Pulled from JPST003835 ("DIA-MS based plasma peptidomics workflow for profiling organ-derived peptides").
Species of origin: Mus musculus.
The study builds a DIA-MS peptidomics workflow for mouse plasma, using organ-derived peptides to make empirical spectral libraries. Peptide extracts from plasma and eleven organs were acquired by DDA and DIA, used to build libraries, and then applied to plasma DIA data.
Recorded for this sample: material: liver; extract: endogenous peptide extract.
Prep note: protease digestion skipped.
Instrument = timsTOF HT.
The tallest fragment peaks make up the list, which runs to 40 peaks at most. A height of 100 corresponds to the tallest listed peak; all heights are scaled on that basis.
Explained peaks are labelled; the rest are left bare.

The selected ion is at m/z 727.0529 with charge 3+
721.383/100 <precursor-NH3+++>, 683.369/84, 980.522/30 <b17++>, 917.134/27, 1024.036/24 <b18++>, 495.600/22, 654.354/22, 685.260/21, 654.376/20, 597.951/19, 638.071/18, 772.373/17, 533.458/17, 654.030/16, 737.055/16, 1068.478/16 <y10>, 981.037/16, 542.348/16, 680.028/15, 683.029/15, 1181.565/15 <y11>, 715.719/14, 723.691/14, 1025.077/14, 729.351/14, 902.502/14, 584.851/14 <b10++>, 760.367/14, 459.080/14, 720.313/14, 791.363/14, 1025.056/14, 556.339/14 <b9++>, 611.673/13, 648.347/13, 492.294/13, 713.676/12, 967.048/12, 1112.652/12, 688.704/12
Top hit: KVRKNQPFLGYRGSQAESN [high, 90%]
Theoretical neutral mass: 2178.1294 Da | Error: +3.4 ppm | Explained intensity: 27% | Backbone bonds with an ion: 5 of 18 | Source protein: Long-chain fatty acid transport protein 5 (Slc27a5, Q4LDG0) | Position in protein: 497-515 | Species: Mus musculus